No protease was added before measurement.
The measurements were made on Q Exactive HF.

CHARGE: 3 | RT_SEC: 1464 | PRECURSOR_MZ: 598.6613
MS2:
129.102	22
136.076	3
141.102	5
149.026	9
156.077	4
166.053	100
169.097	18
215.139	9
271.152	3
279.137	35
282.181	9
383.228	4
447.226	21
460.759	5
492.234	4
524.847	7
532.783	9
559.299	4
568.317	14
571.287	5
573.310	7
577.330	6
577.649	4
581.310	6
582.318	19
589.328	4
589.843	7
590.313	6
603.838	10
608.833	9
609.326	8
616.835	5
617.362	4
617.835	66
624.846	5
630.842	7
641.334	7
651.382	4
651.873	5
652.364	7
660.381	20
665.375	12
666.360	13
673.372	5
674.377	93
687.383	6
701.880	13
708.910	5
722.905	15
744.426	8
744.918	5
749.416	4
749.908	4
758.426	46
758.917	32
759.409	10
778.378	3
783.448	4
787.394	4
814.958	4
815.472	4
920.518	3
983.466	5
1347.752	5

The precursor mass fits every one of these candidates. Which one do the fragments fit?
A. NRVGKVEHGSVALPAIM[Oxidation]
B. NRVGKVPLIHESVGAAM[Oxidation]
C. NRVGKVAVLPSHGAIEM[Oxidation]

A; NRVGKVEHGSVALPAIM[Oxidation]. Totals of matched b and y ions: 14 for A, 3 for B and 3 for C.

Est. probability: 99%
Fragment ions: 141.10 int PA-CO, 166.05 y1, 169.10 int PA, 215.14 y2-CH4SO, 271.15 b2, 279.14 y2, 282.18 int ALP, 383.23 b7-H2O 2+, 447.23 y4, 460.76 b8 2+, 532.78 b10 2+, 573.31 b11-H2O 2+, 577.33 precursor-CH4SO 3+, 582.32 b11 2+, 608.83 b12-H2O 2+, 609.33 b12-NH3 2+, 617.84 b12 2+, 665.38 b13-H2O 2+, 674.38 b13 2+, 722.91 b14 2+, 749.42 b15-H2O 2+, 749.91 b15-NH3 2+, 758.43 b15 2+, 783.45 b7, 814.96 b16 2+, 1347.75 b13